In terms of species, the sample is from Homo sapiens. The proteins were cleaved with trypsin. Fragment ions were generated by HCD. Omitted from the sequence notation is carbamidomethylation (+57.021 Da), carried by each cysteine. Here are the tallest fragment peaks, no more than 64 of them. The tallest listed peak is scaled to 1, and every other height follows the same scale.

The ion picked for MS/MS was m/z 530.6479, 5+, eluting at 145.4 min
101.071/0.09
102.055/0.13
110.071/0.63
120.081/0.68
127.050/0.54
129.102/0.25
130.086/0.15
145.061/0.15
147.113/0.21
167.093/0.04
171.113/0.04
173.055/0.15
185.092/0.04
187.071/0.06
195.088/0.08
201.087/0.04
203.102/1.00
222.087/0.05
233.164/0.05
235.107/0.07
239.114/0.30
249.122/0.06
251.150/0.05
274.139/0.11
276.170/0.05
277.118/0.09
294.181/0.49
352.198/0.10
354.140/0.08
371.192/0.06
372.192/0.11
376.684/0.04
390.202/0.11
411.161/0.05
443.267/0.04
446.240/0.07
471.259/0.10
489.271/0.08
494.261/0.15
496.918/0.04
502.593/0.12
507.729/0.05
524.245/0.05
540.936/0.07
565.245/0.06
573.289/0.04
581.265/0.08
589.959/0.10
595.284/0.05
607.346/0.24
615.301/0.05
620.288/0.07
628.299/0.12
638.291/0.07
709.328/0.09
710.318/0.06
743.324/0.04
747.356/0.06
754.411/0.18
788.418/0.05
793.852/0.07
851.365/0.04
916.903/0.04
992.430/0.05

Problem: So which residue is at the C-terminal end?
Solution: Lysine (K).

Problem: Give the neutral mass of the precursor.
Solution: 2648.203 Da, found by subtracting 1.00728 from the m/z and multiplying the difference by 5.

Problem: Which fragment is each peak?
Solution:
147.113	y1 +K
294.181	y2 +F
494.261	y4 +AE
607.346	y5 +I
754.411	y6 +F
446.240	y7^2+ +H
502.593	y12^3+
540.936	y13^3+ +D
589.959	y14^3+ +F
628.299	y15^3+ +D
709.328	y18^3+ +GGE
173.055	b2 +GD
411.161	b4 +TH
524.245	b5 +L
581.265	b6 +G
638.291	b7 +G
129.102	y1-18
130.086	y1-17
276.170	y2-18
145.061	a2
171.113	internal LG
187.071	internal GE
201.087	internal AE
239.114	internal TH
249.122	internal EF-28
251.150	internal HL
277.118	internal EF
352.198	internal THL
354.140	internal DTH
102.055	imm E
110.071	imm H
120.081	imm F

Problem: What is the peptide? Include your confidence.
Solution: GDTHLGGEDFDNRMVNHFIAEFK
Match confidence: 0.99

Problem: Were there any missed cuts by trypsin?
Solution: Count: 1. Location: after R13.

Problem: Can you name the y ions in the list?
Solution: y1, y2, y4, y5, y6, y7, y12, y13, y14, y15 and y18.